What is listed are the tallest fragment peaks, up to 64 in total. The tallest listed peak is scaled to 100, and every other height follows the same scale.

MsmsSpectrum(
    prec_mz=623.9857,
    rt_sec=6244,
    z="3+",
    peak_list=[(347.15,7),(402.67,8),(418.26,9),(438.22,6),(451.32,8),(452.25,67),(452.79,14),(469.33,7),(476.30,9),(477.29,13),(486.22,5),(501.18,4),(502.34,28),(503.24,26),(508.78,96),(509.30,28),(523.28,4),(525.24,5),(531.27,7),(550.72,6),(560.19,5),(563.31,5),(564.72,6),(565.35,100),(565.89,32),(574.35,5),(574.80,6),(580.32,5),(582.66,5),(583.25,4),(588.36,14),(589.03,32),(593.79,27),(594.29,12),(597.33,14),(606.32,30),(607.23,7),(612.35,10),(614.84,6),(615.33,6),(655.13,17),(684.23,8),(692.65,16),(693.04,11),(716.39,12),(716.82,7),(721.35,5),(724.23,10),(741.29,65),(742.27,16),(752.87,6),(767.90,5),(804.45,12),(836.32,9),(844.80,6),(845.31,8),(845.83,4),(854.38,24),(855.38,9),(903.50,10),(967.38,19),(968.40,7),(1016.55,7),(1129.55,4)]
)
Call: [+304.2071]-WAGANVLLGSWDNY
Conf.: strong
Mods: a TMTpro tag on the N-terminus; Theoretical neutral mass: 1868.9382 Da; Precursor mass error: -1.6 ppm; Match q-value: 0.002; Source protein: Cellulosomal protein (KY5_6410c, A0A291QIP1); Location: 363-376; Protein's organism: Streptomyces formicae; Cleavage: one end was not made by the enzyme; Order taken from the database: W1-N5, W11-N13
Ion assignments:
- 597.33: y4
- 684.23: y5
- 741.29: y6
- 854.38: y7
- 967.38: y8
- 804.45: b5
- 903.50: b6
- 452.25: b6(2+)
- 1016.55: b7
- 508.78: b7(2+)
- 1129.55: b8
- 565.35: b8(2+)
- 593.79: b9(2+)
- 845.31: b13(2+)
- 724.23: y6-17
- 742.27: y6 isotope
- 855.38: y7 isotope
- 968.40: y8 isotope

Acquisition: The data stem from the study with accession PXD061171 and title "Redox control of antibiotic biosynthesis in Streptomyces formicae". Material from Streptomyces formicae was analysed. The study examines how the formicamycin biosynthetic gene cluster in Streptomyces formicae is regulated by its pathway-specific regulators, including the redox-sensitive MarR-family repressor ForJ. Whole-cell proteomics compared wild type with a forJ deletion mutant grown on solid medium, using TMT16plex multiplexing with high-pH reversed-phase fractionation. Sample conditions: material: whole-cell biomass; medium: SFM agar; time: 5 days growth. Digestion protease: trypsin. Instrument and fragmentation method: Orbitrap Eclipse, CID. Fragments were measured at unit resolution, so match them within 0.5 m/z.